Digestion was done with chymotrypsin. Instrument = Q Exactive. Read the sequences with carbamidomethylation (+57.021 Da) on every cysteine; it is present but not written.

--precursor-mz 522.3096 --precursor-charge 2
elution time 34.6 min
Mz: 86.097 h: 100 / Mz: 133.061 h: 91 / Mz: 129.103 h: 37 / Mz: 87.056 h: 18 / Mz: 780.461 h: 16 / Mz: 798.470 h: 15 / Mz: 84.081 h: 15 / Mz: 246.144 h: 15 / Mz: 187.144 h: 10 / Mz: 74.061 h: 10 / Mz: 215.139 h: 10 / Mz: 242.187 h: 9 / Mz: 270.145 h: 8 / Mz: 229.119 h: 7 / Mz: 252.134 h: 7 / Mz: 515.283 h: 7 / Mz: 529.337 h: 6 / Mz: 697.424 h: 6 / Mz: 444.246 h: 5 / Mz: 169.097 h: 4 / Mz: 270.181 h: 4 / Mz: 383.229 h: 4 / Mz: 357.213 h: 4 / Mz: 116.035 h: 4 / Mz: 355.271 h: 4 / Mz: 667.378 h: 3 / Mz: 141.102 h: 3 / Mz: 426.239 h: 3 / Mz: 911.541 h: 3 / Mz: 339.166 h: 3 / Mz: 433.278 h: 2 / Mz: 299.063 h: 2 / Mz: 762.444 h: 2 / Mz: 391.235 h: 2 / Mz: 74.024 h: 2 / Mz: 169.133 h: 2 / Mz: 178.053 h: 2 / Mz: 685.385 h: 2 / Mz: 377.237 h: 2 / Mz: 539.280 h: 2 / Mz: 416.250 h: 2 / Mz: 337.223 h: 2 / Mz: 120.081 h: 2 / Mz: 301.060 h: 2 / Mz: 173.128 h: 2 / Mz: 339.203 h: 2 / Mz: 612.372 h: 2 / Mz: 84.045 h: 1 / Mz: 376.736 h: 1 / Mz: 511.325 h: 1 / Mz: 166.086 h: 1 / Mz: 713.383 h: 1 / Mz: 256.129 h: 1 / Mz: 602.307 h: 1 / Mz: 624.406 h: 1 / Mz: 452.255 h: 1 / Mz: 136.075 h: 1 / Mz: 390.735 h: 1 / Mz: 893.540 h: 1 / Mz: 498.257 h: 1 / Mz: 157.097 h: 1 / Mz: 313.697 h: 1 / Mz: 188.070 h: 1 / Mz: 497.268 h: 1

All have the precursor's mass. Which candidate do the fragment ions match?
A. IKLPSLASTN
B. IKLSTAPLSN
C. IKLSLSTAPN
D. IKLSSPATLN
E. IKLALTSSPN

Which one? D, IKLSSPATLN.

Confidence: 99%
Annotated peaks: y1 = 133.06; y2 = 246.14; y5 = 515.28; y6 = 602.31; b2 = 242.19; b3 = 355.27; b5 = 529.34; b6 2+ = 313.70; b7 = 697.42; b8 = 798.47; y1-NH3 = 116.04; y2-NH3 = 229.12; y5-H2O = 497.27; y5-NH3 = 498.26; b5-H2O = 511.33; b8-H2O = 780.46; b8-H2O 2+ = 390.74; b9-H2O = 893.54; internal PA-CO = 141.10; internal PA = 169.10; internal TL-CO = 187.14; internal TL = 215.14; internal PAT-H2O = 252.13; internal SPA = 256.13; internal PAT = 270.15; internal PATL = 383.23; internal KLSS = 416.25; immonium T = 74.06; immonium K-NH3 = 84.08; immonium L/I = 86.10; immonium N = 87.06